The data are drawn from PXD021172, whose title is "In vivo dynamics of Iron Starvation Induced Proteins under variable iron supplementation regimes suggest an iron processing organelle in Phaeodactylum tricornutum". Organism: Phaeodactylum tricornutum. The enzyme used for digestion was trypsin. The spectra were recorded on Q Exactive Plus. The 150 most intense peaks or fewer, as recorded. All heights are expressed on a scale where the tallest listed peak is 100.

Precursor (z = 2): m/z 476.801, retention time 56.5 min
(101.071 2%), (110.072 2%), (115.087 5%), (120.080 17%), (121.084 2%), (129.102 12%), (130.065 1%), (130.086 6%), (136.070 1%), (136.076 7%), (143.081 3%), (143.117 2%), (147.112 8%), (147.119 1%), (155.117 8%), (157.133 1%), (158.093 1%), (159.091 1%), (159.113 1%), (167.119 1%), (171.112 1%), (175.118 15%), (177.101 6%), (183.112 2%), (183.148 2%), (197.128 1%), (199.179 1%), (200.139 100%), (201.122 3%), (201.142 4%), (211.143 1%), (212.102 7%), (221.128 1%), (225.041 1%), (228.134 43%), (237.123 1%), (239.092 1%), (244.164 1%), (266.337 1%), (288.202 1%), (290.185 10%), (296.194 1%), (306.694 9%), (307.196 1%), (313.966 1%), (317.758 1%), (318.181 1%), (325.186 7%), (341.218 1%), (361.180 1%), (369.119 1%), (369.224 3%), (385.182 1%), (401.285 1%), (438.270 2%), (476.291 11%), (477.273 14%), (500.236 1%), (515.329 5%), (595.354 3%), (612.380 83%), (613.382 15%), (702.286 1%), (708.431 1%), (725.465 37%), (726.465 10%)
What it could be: {"[Carbamidomethyl]-GLLPNILR": 0.70, "something else": 0.30}
Observed mass: 951.587 Da
Explained peaks: 175.118 y1+; 288.202 y2+; 401.285 y3+; 515.329 y4+; 612.380 y5+; 306.694 y5++; 725.465 y6+; 228.134 b2+; 341.218 b3+; 438.270 b4+; 158.093 y1-NH3+; 595.354 y5-NH3+; 708.431 y6-NH3+; 200.139 a2+; 183.148 internal-LP-CO; 211.143 internal-LP; 212.102 internal-PN; 325.186 internal-LPN; 201.142 a2+ isotope; 307.196 y5++ isotope; 613.382 y5+ isotope; 726.465 y6+ isotope